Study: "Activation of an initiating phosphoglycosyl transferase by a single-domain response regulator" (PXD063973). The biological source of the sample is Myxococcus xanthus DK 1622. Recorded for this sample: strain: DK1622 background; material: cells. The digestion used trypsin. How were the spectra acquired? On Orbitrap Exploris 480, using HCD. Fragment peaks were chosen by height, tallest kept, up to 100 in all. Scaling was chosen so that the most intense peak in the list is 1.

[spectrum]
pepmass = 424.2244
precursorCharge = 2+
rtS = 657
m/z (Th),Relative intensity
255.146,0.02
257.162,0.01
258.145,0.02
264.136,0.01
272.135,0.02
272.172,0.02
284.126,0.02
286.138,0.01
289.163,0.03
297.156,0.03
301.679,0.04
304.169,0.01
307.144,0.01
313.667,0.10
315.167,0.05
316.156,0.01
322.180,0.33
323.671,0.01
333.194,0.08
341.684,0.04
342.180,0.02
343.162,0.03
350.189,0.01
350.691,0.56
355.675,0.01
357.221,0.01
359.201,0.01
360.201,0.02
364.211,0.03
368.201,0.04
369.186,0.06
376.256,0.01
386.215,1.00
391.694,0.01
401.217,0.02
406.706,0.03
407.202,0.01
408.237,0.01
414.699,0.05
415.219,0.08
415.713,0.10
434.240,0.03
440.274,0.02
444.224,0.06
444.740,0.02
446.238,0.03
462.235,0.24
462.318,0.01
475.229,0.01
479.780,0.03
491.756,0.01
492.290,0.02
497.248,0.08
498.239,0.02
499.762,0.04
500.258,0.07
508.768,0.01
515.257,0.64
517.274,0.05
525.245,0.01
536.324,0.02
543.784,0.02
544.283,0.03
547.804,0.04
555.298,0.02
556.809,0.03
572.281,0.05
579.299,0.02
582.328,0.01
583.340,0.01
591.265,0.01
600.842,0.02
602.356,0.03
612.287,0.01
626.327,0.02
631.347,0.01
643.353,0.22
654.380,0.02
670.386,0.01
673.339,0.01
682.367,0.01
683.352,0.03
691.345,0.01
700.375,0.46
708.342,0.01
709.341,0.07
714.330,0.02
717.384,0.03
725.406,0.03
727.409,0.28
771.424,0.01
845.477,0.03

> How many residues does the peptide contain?
Its length is 7 residues.

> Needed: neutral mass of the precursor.
846.434 Da, which is the difference m/z − 1.00728 multiplied by 2.

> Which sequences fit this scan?
1) FGKEPNR: 99%

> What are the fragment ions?
int(KE) at 258.15, y2-NH3 at 272.14, y2 at 289.16, int(GKE-H2O) at 297.16, y5-NH3²⁺ at 313.67, int(GKE) at 315.17, y5²⁺ at 322.18, b3 at 333.19, y6-H2O²⁺ at 341.68, y6-NH3²⁺ at 342.18, y6²⁺ at 350.69, y3-NH3 at 369.19, y3 at 386.22, precursor-H2O²⁺ at 415.22, precursor-NH3²⁺ at 415.71, a4 at 434.24, b4-H2O at 444.22, b4 at 462.24, y4-H2O at 497.25, y4 at 515.26, y5-NH3 at 626.33, y5 at 643.35, y6-H2O at 682.37, y6-NH3 at 683.35, y6 at 700.38

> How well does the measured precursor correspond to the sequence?
Error in ppm: -0.7 (calculated m/z 424.2247).